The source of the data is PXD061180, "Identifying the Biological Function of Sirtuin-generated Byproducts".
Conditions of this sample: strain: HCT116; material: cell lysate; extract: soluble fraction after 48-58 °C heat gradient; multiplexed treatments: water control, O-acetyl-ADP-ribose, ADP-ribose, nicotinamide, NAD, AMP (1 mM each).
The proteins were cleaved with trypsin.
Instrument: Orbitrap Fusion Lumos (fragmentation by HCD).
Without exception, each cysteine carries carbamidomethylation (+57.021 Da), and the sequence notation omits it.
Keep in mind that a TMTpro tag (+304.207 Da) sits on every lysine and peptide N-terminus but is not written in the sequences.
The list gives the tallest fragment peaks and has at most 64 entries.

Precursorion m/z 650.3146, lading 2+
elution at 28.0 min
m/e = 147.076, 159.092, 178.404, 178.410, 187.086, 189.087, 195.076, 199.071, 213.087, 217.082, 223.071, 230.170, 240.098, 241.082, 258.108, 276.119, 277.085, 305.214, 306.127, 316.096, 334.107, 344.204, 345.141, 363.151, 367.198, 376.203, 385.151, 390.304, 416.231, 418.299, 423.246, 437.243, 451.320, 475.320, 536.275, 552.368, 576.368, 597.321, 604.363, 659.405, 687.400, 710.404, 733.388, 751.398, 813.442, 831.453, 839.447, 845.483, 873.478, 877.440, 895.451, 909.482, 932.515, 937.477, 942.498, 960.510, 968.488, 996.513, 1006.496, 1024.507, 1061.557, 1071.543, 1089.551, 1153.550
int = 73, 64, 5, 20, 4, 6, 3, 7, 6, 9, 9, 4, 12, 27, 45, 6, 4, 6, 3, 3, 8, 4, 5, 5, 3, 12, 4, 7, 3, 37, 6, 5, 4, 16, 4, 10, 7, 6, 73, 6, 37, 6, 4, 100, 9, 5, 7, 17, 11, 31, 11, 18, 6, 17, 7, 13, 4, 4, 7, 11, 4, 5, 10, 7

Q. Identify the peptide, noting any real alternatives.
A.
* LGEM(ox)WSEQ: 99%

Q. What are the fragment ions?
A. 147.076: y1, 159.092: immonium W, 189.087: int. SE-CO, 199.071: int. SE-H2O, 217.082: int. SE, 258.108: y2-H2O, 276.119: y2, 277.085: int. EM(ox), 305.214: cleaved tag, 316.096: int. GEM(ox)-H2O, 334.107: int. GEM(ox), 345.141: y3-H2O, 363.151: y3, 390.304: a1, 418.299: b1, 475.320: b2, 576.368: a3, 604.363: b3, 687.400: b4-CH4SO, 733.388: b4-H2O, 751.398: b4, 873.478: b5-CH4SO, 909.482: a5, 937.477: b5, 960.510: b6-CH4SO, 996.513: a6, 1006.496: b6-H2O, 1024.507: b6, 1089.551: b7-CH4SO, 1153.550: b7

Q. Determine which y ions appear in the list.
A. y1, y2 and y3.

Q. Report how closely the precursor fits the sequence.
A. theoretical_mz=650.3141; error=+0.7 ppm.

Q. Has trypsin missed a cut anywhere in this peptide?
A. The peptide contains none.

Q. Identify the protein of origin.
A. High mobility group protein B2 (HMGB2, P26583), residues 129 to 136.